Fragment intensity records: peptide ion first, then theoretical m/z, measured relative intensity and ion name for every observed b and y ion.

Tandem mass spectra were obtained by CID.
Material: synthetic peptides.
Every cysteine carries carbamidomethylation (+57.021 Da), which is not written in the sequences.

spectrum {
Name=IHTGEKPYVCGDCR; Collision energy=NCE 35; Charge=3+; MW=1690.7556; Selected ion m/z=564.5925
| idx | m/e | INTENSITY | Annotation |
| --- | --- | --- | --- |
| 1 | 175.12 | 3 | y1 |
| 2 | 176.60 | 1 | b3^2 |
| 3 | 205.11 | 3 | b4^2 |
| 4 | 225.59 | 1 | y3^2 |
| 5 | 251.15 | 264 | b2 |
| 6 | 254.10 | 1 | y4^2 |
| 7 | 334.12 | 58 | y5^2 |
| 8 | 335.15 | 516 | y2 |
| 9 | 352.20 | 36 | b3 |
| 10 | 383.65 | 5 | y6^2 |
| 11 | 409.22 | 1 | b4 |
| 12 | 450.18 | 9 | y3 |
| 13 | 463.74 | 3 | b8^2 |
| 14 | 465.18 | 3 | y7^2 |
| 15 | 507.20 | 39 | y4 |
| 16 | 513.71 | 57 | y8^2 |
| 17 | 538.26 | 21 | b5 |
| 18 | 577.76 | 27 | y9^2 |
| 19 | 593.29 | 21 | b10^2 |
| 20 | 621.80 | 6 | b11^2 |
| 21 | 642.28 | 4 | y10^2 |
| 22 | 666.36 | 11 | b6 |
| 23 | 667.23 | 78 | y5 |
| 24 | 670.79 | 656 | y11^2 |
| 25 | 679.31 | 252 | b12^2 |
| 26 | 721.31 | 1000 | y12^2 |
| 27 | 763.41 | 1 | b7 |
| 28 | 766.30 | 22 | y6 |
| 29 | 789.84 | 9 | y13^2 |
| 30 | 926.47 | 4 | b8 |
| 31 | 929.36 | 4 | y7 |
| 32 | 1025.54 | 8 | b9 |
| 33 | 1026.41 | 48 | y8 |
| 34 | 1154.51 | 1 | y9 |
}

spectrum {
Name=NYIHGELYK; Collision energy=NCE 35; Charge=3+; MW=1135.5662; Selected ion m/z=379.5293
| idx | m/e | INTENSITY | Annotation |
| --- | --- | --- | --- |
| 1 | 147.11 | 34 | y1 |
| 2 | 212.13 | 19 | y3^2 |
| 3 | 264.63 | 9 | b4^2 |
| 4 | 278.11 | 134 | b2 |
| 5 | 293.14 | 12 | b5^2 |
| 6 | 305.17 | 15 | y5^2 |
| 7 | 310.18 | 44 | y2 |
| 8 | 357.66 | 43 | b6^2 |
| 9 | 373.70 | 202 | y6^2 |
| 10 | 391.20 | 12 | b3 |
| 11 | 414.21 | 11 | b7^2 |
| 12 | 423.26 | 34 | y3 |
| 13 | 430.24 | 1000 | y7^2 |
| 14 | 511.77 | 217 | y8^2 |
| 15 | 528.26 | 9 | b4 |
| 16 | 552.30 | 148 | y4 |
| 17 | 585.28 | 15 | b5 |
| 18 | 609.32 | 20 | y5 |
| 19 | 714.32 | 1 | b6 |
| 20 | 746.38 | 3 | y6 |
| 21 | 827.40 | 1 | b7 |
}

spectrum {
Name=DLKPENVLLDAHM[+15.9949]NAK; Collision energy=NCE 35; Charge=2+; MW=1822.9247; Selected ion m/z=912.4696
| idx | m/e | INTENSITY | Annotation |
| --- | --- | --- | --- |
| 1 | 332.19 | 30 | y3 |
| 2 | 357.21 | 28 | b3 |
| 3 | 454.27 | 18 | b4 |
| 4 | 455.26 | 5 | b8^2 |
| 5 | 458.22 | 2 | y8^2 |
| 6 | 479.23 | 75 | y4 |
| 7 | 569.31 | 18 | b10^2 |
| 8 | 583.31 | 50 | b5 |
| 9 | 616.29 | 97 | y5 |
| 10 | 621.32 | 22 | y11^2 |
| 11 | 673.36 | 11 | b12^2 |
| 12 | 685.84 | 15 | y12^2 |
| 13 | 687.32 | 411 | y6 |
| 14 | 697.35 | 24 | b6 |
| 15 | 734.37 | 748 | y13^2 |
| 16 | 746.88 | 17 | b13^2 |
| 17 | 796.42 | 182 | b7 |
| 18 | 798.41 | 468 | y14^2 |
| 19 | 802.35 | 267 | y7 |
| 20 | 803.90 | 101 | b14^2 |
| 21 | 839.42 | 306 | b15^2 |
| 22 | 854.96 | 850 | y15^2 |
| 23 | 915.44 | 23 | y8 |
| 24 | 1022.59 | 183 | b9 |
| 25 | 1028.52 | 386 | y9 |
| 26 | 1127.59 | 64 | y10 |
| 27 | 1137.61 | 429 | b10 |
| 28 | 1208.65 | 68 | b11 |
| 29 | 1241.63 | 112 | y11 |
| 30 | 1345.71 | 82 | b12 |
| 31 | 1370.67 | 26 | y12 |
| 32 | 1467.73 | 1000 | y13 |
| 33 | 1492.75 | 27 | b13 |
| 34 | 1595.82 | 4 | y14 |
| 35 | 1606.79 | 5 | b14 |
| 36 | 1677.83 | 15 | b15 |
}

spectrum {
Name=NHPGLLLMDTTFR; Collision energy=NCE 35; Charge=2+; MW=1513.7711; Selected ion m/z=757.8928
| idx | m/e | INTENSITY | Annotation |
| --- | --- | --- | --- |
| 1 | 252.11 | 183 | b2 |
| 2 | 322.19 | 13 | y2 |
| 3 | 349.16 | 10 | b3 |
| 4 | 373.22 | 5 | b7^2 |
| 5 | 406.18 | 10 | b4 |
| 6 | 423.24 | 17 | y3 |
| 7 | 442.22 | 66 | y7^2 |
| 8 | 496.26 | 17 | b9^2 |
| 9 | 519.27 | 39 | b5 |
| 10 | 524.28 | 154 | y4 |
| 11 | 555.30 | 12 | y9^2 |
| 12 | 597.30 | 9 | b11^2 |
| 13 | 632.34 | 423 | y11^2 |
| 14 | 632.35 | 423 | b6 |
| 15 | 639.31 | 52 | y5 |
| 16 | 700.87 | 62 | y12^2 |
| 17 | 745.44 | 60 | b7 |
| 18 | 770.35 | 104 | y6 |
| 19 | 876.48 | 30 | b8 |
| 20 | 883.43 | 172 | y7 |
| 21 | 991.50 | 125 | b9 |
| 22 | 996.52 | 112 | y8 |
| 23 | 1092.55 | 9 | b10 |
| 24 | 1109.60 | 35 | y9 |
| 25 | 1166.62 | 53 | y10 |
| 26 | 1193.60 | 3 | b11 |
| 27 | 1263.68 | 1000 | y11 |
| 28 | 1340.67 | 17 | b12 |
}

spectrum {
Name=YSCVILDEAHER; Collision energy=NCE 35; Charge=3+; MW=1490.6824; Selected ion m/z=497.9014
| idx | m/e | INTENSITY | Annotation |
| --- | --- | --- | --- |
| 1 | 175.12 | 22 | y1 |
| 2 | 221.11 | 18 | y3^2 |
| 3 | 251.10 | 158 | b2 |
| 4 | 256.63 | 32 | y4^2 |
| 5 | 304.16 | 43 | y2 |
| 6 | 321.15 | 51 | y5^2 |
| 7 | 378.67 | 127 | y6^2 |
| 8 | 411.13 | 62 | b3 |
| 9 | 435.21 | 259 | y7^2 |
| 10 | 441.22 | 76 | y3 |
| 11 | 491.75 | 23 | y8^2 |
| 12 | 510.20 | 33 | b4 |
| 13 | 512.26 | 54 | y4 |
| 14 | 541.29 | 604 | y9^2 |
| 15 | 594.77 | 4 | b10^2 |
| 16 | 621.30 | 1000 | y10^2 |
| 17 | 623.29 | 59 | b5 |
| 18 | 641.30 | 53 | y5 |
| 19 | 659.29 | 5 | b11^2 |
| 20 | 664.82 | 493 | y11^2 |
| 21 | 736.37 | 12 | b6 |
| 22 | 756.33 | 164 | y6 |
| 23 | 851.40 | 17 | b7 |
| 24 | 869.41 | 86 | y7 |
| 25 | 980.44 | 7 | b8 |
| 26 | 982.50 | 49 | y8 |
| 27 | 1051.48 | 1 | b9 |
| 28 | 1081.56 | 4 | y9 |
}

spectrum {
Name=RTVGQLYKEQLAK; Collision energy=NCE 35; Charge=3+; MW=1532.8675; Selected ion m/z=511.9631
| idx | m/e | INTENSITY | Annotation |
| --- | --- | --- | --- |
| 1 | 147.11 | 42 | y1 |
| 2 | 166.12 | 1 | y3^2 |
| 3 | 207.63 | 4 | b4^2 |
| 4 | 218.15 | 124 | y2 |
| 5 | 230.15 | 10 | y4^2 |
| 6 | 258.16 | 72 | b2 |
| 7 | 271.66 | 35 | b5^2 |
| 8 | 328.20 | 37 | b6^2 |
| 9 | 331.23 | 59 | y3 |
| 10 | 357.22 | 120 | b3 |
| 11 | 358.72 | 115 | y6^2 |
| 12 | 409.73 | 19 | b7^2 |
| 13 | 414.25 | 146 | b4 |
| 14 | 440.25 | 359 | y7^2 |
| 15 | 459.29 | 125 | y4 |
| 16 | 473.78 | 24 | b8^2 |
| 17 | 496.79 | 126 | y8^2 |
| 18 | 538.30 | 225 | b9^2 |
| 19 | 542.30 | 866 | b5 |
| 20 | 588.34 | 584 | y5 |
| 21 | 589.33 | 214 | y10^2 |
| 22 | 602.33 | 363 | b10^2 |
| 23 | 638.87 | 203 | y11^2 |
| 24 | 655.39 | 1000 | b6 |
| 25 | 658.87 | 143 | b11^2 |
| 26 | 689.39 | 126 | y12^2 |
| 27 | 694.39 | 426 | b12^2 |
| 28 | 716.43 | 667 | y6 |
| 29 | 818.45 | 772 | b7 |
| 30 | 879.49 | 383 | y7 |
| 31 | 946.55 | 78 | b8 |
| 32 | 992.58 | 63 | y8 |
| 33 | 1075.59 | 16 | b9 |
| 34 | 1177.66 | 4 | y10 |
| 35 | 1203.65 | 4 | b10 |
}

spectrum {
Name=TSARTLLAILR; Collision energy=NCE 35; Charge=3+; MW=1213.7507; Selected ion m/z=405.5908
| idx | m/e | INTENSITY | Annotation |
| --- | --- | --- | --- |
| 1 | 175.12 | 153 | y1 |
| 2 | 189.09 | 113 | b2 |
| 3 | 201.15 | 55 | y3^2 |
| 4 | 208.62 | 4 | b4^2 |
| 5 | 236.67 | 130 | y4^2 |
| 6 | 259.14 | 7 | b5^2 |
| 7 | 260.12 | 2 | b3 |
| 8 | 288.20 | 292 | y2 |
| 9 | 293.21 | 340 | y5^2 |
| 10 | 315.68 | 288 | b6^2 |
| 11 | 349.75 | 61 | y6^2 |
| 12 | 372.22 | 518 | b7^2 |
| 13 | 401.29 | 27 | y3 |
| 14 | 407.74 | 8 | b8^2 |
| 15 | 416.23 | 55 | b4 |
| 16 | 464.28 | 71 | b9^2 |
| 17 | 472.32 | 1000 | y4 |
| 18 | 478.32 | 53 | y8^2 |
| 19 | 513.84 | 816 | y9^2 |
| 20 | 517.27 | 24 | b5 |
| 21 | 520.83 | 16 | b10^2 |
| 22 | 557.36 | 204 | y10^2 |
| 23 | 585.41 | 363 | y5 |
| 24 | 630.36 | 263 | b6 |
| 25 | 698.49 | 4 | y6 |
| 26 | 743.44 | 97 | b7 |
| 27 | 799.54 | 1 | y7 |
| 28 | 814.48 | 60 | b8 |
| 29 | 927.56 | 3 | b9 |
}

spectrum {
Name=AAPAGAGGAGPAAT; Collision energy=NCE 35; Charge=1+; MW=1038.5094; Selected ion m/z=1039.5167
| idx | m/e | INTENSITY | Annotation |
| --- | --- | --- | --- |
| 1 | 311.17 | 1 | b4 |
| 2 | 359.19 | 7 | y4 |
| 3 | 368.19 | 7 | b5 |
| 4 | 416.21 | 9 | y5 |
| 5 | 439.23 | 5 | b6 |
| 6 | 487.25 | 9 | y6 |
| 7 | 496.25 | 6 | b7 |
| 8 | 544.27 | 30 | y7 |
| 9 | 553.27 | 43 | b8 |
| 10 | 601.29 | 60 | y8 |
| 11 | 624.31 | 154 | b9 |
| 12 | 672.33 | 18 | y9 |
| 13 | 681.33 | 123 | b10 |
| 14 | 729.35 | 70 | y10 |
| 15 | 778.38 | 83 | b11 |
| 16 | 800.39 | 5 | y11 |
| 17 | 849.42 | 169 | b12 |
| 18 | 897.44 | 1000 | y12 |
| 19 | 920.46 | 612 | b13 |
| 20 | 968.48 | 6 | y13 |
}

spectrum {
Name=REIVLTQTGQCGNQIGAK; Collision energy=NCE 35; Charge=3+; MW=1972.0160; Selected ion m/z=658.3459
| idx | m/e | INTENSITY | Annotation |
| --- | --- | --- | --- |
| 1 | 200.12 | 7 | b3^2 |
| 2 | 218.15 | 34 | y2 |
| 3 | 275.17 | 302 | y3 |
| 4 | 286.15 | 30 | b2 |
| 5 | 306.20 | 11 | b5^2 |
| 6 | 344.19 | 29 | y7^2 |
| 7 | 356.72 | 27 | b6^2 |
| 8 | 388.26 | 198 | y4 |
| 9 | 399.24 | 182 | b3 |
| 10 | 420.75 | 36 | b7^2 |
| 11 | 424.21 | 180 | y8^2 |
| 12 | 471.27 | 190 | b8^2 |
| 13 | 488.24 | 104 | y9^2 |
| 14 | 498.30 | 133 | b4 |
| 15 | 516.31 | 238 | y5 |
| 16 | 516.75 | 238 | y10^2 |
| 17 | 563.81 | 265 | b10^2 |
| 18 | 567.27 | 424 | y11^2 |
| 19 | 611.39 | 373 | b5 |
| 20 | 630.36 | 499 | y6 |
| 21 | 631.30 | 439 | y12^2 |
| 22 | 643.83 | 583 | b11^2 |
| 23 | 672.34 | 124 | b12^2 |
| 24 | 681.83 | 155 | y13^2 |
| 25 | 687.38 | 413 | y7 |
| 26 | 712.44 | 188 | b6 |
| 27 | 729.36 | 218 | b13^2 |
| 28 | 738.37 | 111 | y14^2 |
| 29 | 787.90 | 98 | y15^2 |
| 30 | 793.39 | 517 | b14^2 |
| 31 | 840.49 | 430 | b7 |
| 32 | 844.44 | 56 | y16^2 |
| 33 | 847.41 | 424 | y8 |
| 34 | 849.93 | 1000 | b15^2 |
| 35 | 878.44 | 236 | b16^2 |
| 36 | 913.96 | 632 | b17^2 |
| 37 | 941.54 | 123 | b8 |
| 38 | 975.47 | 169 | y9 |
| 39 | 998.56 | 69 | b9 |
| 40 | 1032.49 | 136 | y10 |
| 41 | 1126.62 | 72 | b10 |
| 42 | 1133.54 | 62 | y11 |
| 43 | 1261.60 | 10 | y12 |
| 44 | 1343.67 | 4 | b12 |
}

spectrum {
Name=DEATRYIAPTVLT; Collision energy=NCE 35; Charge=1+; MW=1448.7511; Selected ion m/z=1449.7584
| idx | m/e | INTENSITY | Annotation |
| --- | --- | --- | --- |
| 1 | 417.16 | 1 | b4 |
| 2 | 433.27 | 1 | y4 |
| 3 | 530.32 | 17 | y5 |
| 4 | 573.26 | 34 | b5 |
| 5 | 601.36 | 8 | y6 |
| 6 | 714.44 | 1 | y7 |
| 7 | 736.33 | 21 | b6 |
| 8 | 849.41 | 36 | b7 |
| 9 | 877.50 | 3 | y8 |
| 10 | 920.45 | 63 | b8 |
| 11 | 1017.50 | 4 | b9 |
| 12 | 1033.60 | 27 | y9 |
| 13 | 1118.55 | 21 | b10 |
| 14 | 1134.65 | 26 | y10 |
| 15 | 1205.69 | 372 | y11 |
| 16 | 1217.62 | 58 | b11 |
| 17 | 1330.70 | 229 | b12 |
| 18 | 1334.73 | 1000 | y12 |
}

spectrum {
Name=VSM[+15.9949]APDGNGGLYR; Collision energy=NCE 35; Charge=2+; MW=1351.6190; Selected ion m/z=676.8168
| idx | m/e | INTENSITY | Annotation |
| --- | --- | --- | --- |
| 1 | 334.14 | 70 | b3 |
| 2 | 338.18 | 48 | y2 |
| 3 | 340.18 | 1 | y6^2 |
| 4 | 405.18 | 218 | b4 |
| 5 | 426.20 | 1 | y8^2 |
| 6 | 451.27 | 15 | y3 |
| 7 | 474.73 | 61 | y9^2 |
| 8 | 502.23 | 14 | b5 |
| 9 | 508.29 | 20 | y4 |
| 10 | 510.25 | 23 | y10^2 |
| 11 | 565.31 | 75 | y5 |
| 12 | 583.77 | 280 | y11^2 |
| 13 | 617.26 | 37 | b6 |
| 14 | 627.28 | 180 | y12^2 |
| 15 | 679.35 | 1 | y6 |
| 16 | 736.37 | 87 | y7 |
| 17 | 788.32 | 26 | b8 |
| 18 | 845.35 | 6 | b9 |
| 19 | 851.40 | 38 | y8 |
| 20 | 902.37 | 6 | b10 |
| 21 | 948.45 | 1000 | y9 |
| 22 | 1015.45 | 25 | b11 |
| 23 | 1019.49 | 238 | y10 |
| 24 | 1166.53 | 13 | y11 |
| 25 | 1178.51 | 24 | b12 |
| 26 | 1253.56 | 2 | y12 |
}

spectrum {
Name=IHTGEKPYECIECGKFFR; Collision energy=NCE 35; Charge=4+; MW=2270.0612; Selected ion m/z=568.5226
| idx | m/e | INTENSITY | Annotation |
| --- | --- | --- | --- |
| 1 | 175.12 | 6 | y1 |
| 2 | 205.11 | 6 | b4^2 |
| 3 | 235.13 | 9 | y3^2 |
| 4 | 251.15 | 196 | b2 |
| 5 | 255.14 | 1 | b7^3 |
| 6 | 272.14 | 3 | y6^3 |
| 7 | 299.18 | 5 | y4^2 |
| 8 | 309.50 | 2 | b8^3 |
| 9 | 315.15 | 10 | y7^3 |
| 10 | 322.19 | 11 | y2 |
| 11 | 333.68 | 4 | b6^2 |
| 12 | 352.20 | 16 | b3 |
| 13 | 352.51 | 16 | b9^3 |
| 14 | 406.19 | 5 | y9^3 |
| 15 | 407.71 | 70 | y6^2 |
| 16 | 409.22 | 6 | b4 |
| 17 | 449.21 | 6 | y10^3 |
| 18 | 469.26 | 46 | y3 |
| 19 | 472.23 | 10 | y7^2 |
| 20 | 486.56 | 5 | b12^3 |
| 21 | 503.56 | 16 | y11^3 |
| 22 | 528.26 | 17 | b9^2 |
| 23 | 528.77 | 22 | y8^2 |
| 24 | 535.91 | 1000 | y12^3 |
| 25 | 538.26 | 28 | b5 |
| 26 | 539.91 | 14 | b13^3 |
| 27 | 558.91 | 18 | b14^3 |
| 28 | 578.61 | 13 | y13^3 |
| 29 | 597.35 | 10 | y4 |
| 30 | 601.61 | 11 | b15^3 |
| 31 | 608.28 | 9 | b10^2 |
| 32 | 608.78 | 62 | y9^2 |
| 33 | 621.62 | 22 | y14^3 |
| 34 | 650.63 | 11 | b16^3 |
| 35 | 654.37 | 29 | y5 |
| 36 | 664.82 | 49 | b11^2 |
| 37 | 666.36 | 25 | b6 |
| 38 | 673.30 | 80 | y10^2 |
| 39 | 699.66 | 11 | b17^3 |
| 40 | 720.00 | 3 | y17^3 |
| 41 | 729.34 | 22 | b12^2 |
| 42 | 754.84 | 43 | y11^2 |
| 43 | 763.41 | 5 | b7 |
| 44 | 803.36 | 152 | y12^2 |
| 45 | 814.40 | 21 | y6 |
| 46 | 837.87 | 6 | b14^2 |
| 47 | 901.91 | 3 | b15^2 |
| 48 | 926.47 | 3 | b8 |
| 49 | 931.93 | 1 | y14^2 |
| 50 | 943.45 | 9 | y7 |
| 51 | 975.45 | 1 | b16^2 |
| 52 | 1048.98 | 1 | b17^2 |
| 53 | 1055.52 | 1 | b9 |
| 54 | 1056.53 | 2 | y8 |
| 55 | 1079.50 | 1 | y17^2 |
| 56 | 1215.55 | 1 | b10 |
| 57 | 1605.72 | 1 | y12 |
}